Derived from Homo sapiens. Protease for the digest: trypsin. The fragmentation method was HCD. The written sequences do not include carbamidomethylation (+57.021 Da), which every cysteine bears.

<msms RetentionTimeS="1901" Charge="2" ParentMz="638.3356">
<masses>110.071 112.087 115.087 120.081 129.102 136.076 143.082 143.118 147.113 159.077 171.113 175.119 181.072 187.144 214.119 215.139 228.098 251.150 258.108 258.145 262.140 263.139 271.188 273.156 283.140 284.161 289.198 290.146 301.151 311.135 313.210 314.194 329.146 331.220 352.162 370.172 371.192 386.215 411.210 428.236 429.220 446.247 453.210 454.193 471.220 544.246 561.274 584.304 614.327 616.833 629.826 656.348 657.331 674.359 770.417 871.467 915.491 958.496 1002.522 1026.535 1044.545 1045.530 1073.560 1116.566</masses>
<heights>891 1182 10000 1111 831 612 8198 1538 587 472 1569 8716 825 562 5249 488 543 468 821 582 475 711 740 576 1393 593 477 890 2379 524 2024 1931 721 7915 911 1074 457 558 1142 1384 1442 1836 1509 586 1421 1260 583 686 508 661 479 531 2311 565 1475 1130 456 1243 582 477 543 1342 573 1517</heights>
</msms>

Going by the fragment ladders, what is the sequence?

For precursor m/z 638.3356 and charge 2+: neutral mass 1274.657 Da.

y-ion series, C-terminus onward, starting at 19.018 (water plus a proton):
y1 175.119: +156.101 = R
y2 331.220: +156.101 = R
y3 446.247: +115.027 = D
y4 561.274: +115.027 = D
y5 674.359: +113.085 = L/I
MH+ exceeds the last y ion by 601.30, corresponding to unidentified residues

b ladder from the N-terminus, baseline proton = 1.007:
b? 143.082: +142.075 = a gap consistent with A + A
b? 214.119: +71.037 = A
b? 301.151: +87.032 = S

The complement of y 674.359 lies 301.16 from b 301.151: unidentified residues

Combined: [142.075]AS[301.16]LDDRR. These steps give only the mass of each gap. Mass does not tell L from I, so L stands for either.

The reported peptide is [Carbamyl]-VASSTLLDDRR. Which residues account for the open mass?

142.075 Da is [Carbamyl]-V, whose residues add up to 142.074.
301.16 Da is STL, whose residues add up to 301.164.
The whole peptide comes to 1274.658 Da, against 1274.657 measured.

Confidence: 99%
Interpreted peaks: y1 (175.119); y2 (331.220); y3 (446.247); y4 (561.274); y5 (674.359); b1 (143.082); b2 (214.119); b3 (301.151); y2-H2O (313.210); y2-NH3 (314.194); y3-H2O (428.236); y3-NH3 (429.220); y4-NH3 (544.246); y5-H2O (656.348); y5-NH3 (657.331); y6-NH3 (770.417); y7-NH3 (871.467); y8-NH3 (958.496); y9-H2O (1044.545); y9-NH3 (1045.530); y10-NH3 (1116.566); b3-H2O (283.140); b4-H2O (370.172); b5-H2O (471.220); b6-H2O (584.304); a1 (115.087); a3 (273.156); precursor-NH3 2+ (629.826); int(AS) (159.077); int(TL-CO) (187.144); int(TL) (215.139); imm R-NH3 (112.087)